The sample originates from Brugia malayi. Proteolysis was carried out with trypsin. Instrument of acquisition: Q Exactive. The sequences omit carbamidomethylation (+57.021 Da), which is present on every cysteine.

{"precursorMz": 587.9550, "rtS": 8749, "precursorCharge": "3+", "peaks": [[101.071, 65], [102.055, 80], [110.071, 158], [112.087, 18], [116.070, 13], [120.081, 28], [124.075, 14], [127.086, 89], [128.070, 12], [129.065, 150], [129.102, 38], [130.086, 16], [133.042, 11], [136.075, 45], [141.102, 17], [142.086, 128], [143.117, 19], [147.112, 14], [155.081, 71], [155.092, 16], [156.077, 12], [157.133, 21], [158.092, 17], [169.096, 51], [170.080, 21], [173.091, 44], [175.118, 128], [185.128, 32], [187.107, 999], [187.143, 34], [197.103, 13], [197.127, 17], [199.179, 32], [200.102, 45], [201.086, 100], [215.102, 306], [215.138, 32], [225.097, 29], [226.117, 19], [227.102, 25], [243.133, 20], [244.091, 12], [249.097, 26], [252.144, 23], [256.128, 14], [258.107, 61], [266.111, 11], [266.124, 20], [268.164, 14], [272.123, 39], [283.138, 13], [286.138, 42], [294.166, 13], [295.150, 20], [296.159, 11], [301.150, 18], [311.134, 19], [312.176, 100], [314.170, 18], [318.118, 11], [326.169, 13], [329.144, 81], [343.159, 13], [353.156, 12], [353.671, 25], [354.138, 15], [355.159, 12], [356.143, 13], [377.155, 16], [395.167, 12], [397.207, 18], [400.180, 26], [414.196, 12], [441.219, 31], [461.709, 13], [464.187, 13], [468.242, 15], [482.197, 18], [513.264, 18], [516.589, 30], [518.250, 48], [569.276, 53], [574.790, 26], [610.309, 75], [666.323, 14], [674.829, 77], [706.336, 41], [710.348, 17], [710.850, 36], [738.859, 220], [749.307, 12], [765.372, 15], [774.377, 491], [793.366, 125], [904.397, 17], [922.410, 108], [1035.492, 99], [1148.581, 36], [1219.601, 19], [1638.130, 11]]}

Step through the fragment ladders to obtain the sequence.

The precursor is at m/z 587.9550, its charge is 3+, and its neutral mass is 1760.843 Da.

y series, C-terminal residue first, counted from water plus a proton (19.018):
y1 175.118: +156.100 = R
y2 312.176: +137.058 = H
y3 441.219: +129.043 = E
y4 569.276: +128.057 = Q
y5 706.336: +137.060 = H
y6 793.366: +87.030 = S
y7 922.410: +129.044 = E
y8 1035.492: +113.082 = L/I
y9 1148.581: +113.089 = L/I
y10 1219.601: +71.020 = A
Delta (MH+ - last y): 542.25 = a gap that this step does not resolve

b series (read from the N-terminus; start 1.007, a proton):
b2 215.102: +214.095 = perhaps D + V (order unknown)
b3 286.138: +71.036 = A
b4 343.159: +57.021 = G
b5 414.196: +71.037 = A

Across the two ladders, b 414.196 to the complement of y 1219.601: 129.06 = E

The steps fix [gap 214.095]AGAEALLESHQEHR, where a mass stands for residues that they leave open. Mass does not tell L from I, so L stands for either.

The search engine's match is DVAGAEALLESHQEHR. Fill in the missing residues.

DV accounts for the 214.095 gap (calc. 214.095).
The whole peptide comes to 1760.844 Da, against 1760.843 measured.

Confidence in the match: 99%
Peak identities: 187.107 [a2], 774.377 [y14^2+], 215.102 [b2], 738.859 [y13^2+], 110.071 [imm H], 129.065 [internal-AG], 175.118 [y1], 793.366 [y6], 922.410 [y7], 201.086 [internal-AE], 312.176 [y2], 1035.492 [y8], 329.144 [internal-AGAE], 102.055 [imm E], 674.829 [y11^2+], 610.309 [y10^2+], 101.071 [imm Q], 258.107 [internal-QE], 569.276 [y4], 518.250 [y8^2+], 200.102 [internal-AGA], 173.091 [internal-AE-28], 286.138 [b3], 706.336 [y5], 272.123 [internal-AEA], 1148.581 [y9], 185.128 [internal-AL], 215.138 [internal-LE-28], 441.219 [y3], 516.589 [y14^3+], 225.097 [internal-SH], 574.790 [y9^2+], 353.671 [y5^2+], 157.133 [internal-AL-28], 266.124 [internal-HQ], 295.150 [y2-17], 243.133 [internal-LE], 1219.601 [y10], 112.087 [imm R-17], 314.170 [internal-EAL], 482.197 [internal-ESHQ], 158.092 [y1-17], 904.397 [y7-18], 710.348 [y12^2+], 377.155 [internal-HQE-18], 765.372 [y14-18^2+], 354.138 [internal-ESH], 666.323 [y11-17^2+], 461.709 [y7^2+], 197.103 [internal-SH-28], 343.159 [b4], 294.166 [y2-18], 353.156 [internal-SHQ], 395.167 [internal-HQE], 414.196 [b5], 296.159 [internal-EAL-18]